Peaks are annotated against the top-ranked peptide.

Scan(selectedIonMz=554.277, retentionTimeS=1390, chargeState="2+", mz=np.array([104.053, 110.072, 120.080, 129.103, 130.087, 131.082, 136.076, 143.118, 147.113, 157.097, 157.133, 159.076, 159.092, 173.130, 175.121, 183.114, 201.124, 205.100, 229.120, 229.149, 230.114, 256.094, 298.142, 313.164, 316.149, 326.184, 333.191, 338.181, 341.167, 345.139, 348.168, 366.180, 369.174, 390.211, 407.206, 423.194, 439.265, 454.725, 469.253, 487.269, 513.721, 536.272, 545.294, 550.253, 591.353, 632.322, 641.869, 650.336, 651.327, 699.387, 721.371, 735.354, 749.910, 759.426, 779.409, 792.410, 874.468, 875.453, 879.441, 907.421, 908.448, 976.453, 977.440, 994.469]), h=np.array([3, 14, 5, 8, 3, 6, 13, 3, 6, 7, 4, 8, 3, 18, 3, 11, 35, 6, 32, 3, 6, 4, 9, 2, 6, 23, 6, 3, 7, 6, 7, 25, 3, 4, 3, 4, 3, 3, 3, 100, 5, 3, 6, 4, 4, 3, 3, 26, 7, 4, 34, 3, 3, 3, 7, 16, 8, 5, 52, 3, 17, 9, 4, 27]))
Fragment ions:
147.113	y1
333.191	y2
390.211	y3
487.269	y4
650.336	y5
721.371	y6
792.410	y7
879.441	y8
994.469	y9
229.120	b2
316.149	b3
129.103	y1-H2O
130.087	y1-NH3
976.453	y9-H2O
977.440	y9-NH3
298.142	b3-H2O
369.174	b4-H2O
201.124	a2
131.082	internal-SA-CO
159.076	internal-SA
230.114	internal-SAA
136.076	imm. Y
159.092	imm. W
Possible peptides:
* LDSAAYPGWK: 90%
Calculated mass: 1106.5397 Da
Cleavages seen: 9 of 9
From protein: Biotin carboxylase (SAMN02745219_01776, A0A1M6GLE0)
Location: 368-377
Neutral mass: 1106.539 Da

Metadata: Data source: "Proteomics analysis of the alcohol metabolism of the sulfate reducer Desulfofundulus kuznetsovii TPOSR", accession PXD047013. Sampled organism(s): Desulfofundulus sp. TPOSR. Recorded for this sample: strain: TPOSR (DSM 110707); genome: GCF_011393055.1; material: cells; treatment: methanol (20 mM) as electron donor; time: mid-exponential phase. Protease for the digest: trypsin. MS/MS on Orbitrap Exploris 480, fragmentation by HCD.